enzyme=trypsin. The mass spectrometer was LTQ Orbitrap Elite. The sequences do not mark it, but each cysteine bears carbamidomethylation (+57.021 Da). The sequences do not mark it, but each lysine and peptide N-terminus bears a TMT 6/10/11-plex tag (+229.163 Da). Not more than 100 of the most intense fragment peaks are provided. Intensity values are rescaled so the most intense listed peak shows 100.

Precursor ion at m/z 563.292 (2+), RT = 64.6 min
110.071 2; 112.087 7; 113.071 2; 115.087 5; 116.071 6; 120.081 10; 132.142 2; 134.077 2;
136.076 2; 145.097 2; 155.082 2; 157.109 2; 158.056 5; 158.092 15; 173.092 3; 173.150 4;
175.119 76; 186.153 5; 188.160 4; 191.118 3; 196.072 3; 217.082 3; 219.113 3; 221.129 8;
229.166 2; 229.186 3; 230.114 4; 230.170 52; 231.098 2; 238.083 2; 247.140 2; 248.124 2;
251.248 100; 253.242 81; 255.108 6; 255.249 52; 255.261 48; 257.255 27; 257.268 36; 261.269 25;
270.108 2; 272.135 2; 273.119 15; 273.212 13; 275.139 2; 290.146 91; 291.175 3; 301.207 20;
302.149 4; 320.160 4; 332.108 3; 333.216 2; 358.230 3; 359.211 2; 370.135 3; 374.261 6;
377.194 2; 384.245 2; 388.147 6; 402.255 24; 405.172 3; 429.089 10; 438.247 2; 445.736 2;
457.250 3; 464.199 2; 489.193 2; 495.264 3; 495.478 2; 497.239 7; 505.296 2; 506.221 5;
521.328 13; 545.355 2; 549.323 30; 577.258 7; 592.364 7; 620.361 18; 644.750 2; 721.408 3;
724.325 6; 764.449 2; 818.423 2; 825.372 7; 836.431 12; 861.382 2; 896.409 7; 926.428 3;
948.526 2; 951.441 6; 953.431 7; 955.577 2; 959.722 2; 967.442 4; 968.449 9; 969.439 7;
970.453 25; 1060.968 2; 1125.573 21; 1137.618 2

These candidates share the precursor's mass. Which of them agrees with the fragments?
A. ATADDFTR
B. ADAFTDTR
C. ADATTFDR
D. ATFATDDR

Option D.

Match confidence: 99%
Ion assignments: {"112.087": "imm. R-NH3", "120.081": "imm. F", "157.109": "y1-H2O", "158.092": "y1-NH3", "175.119": "y1", "230.170": "tag ion", "272.135": "y2-H2O", "273.119": "y2-NH3", "273.212": "a1", "290.146": "y2", "301.207": "b1", "302.149": "int. TFA-H2O", "320.160": "int. TFA", "332.108": "int. TDD", "374.261": "a2", "384.245": "b2-H2O", "388.147": "y3-NH3", "402.255": "b2", "405.172": "y3", "489.193": "y4-NH3", "506.221": "y4", "521.328": "a3", "549.323": "b3", "577.258": "y5", "592.364": "a4", "620.361": "b4", "721.408": "b5", "724.325": "y6", "818.423": "b6-H2O", "825.372": "y7", "836.431": "b6", "1125.573": "precursor"}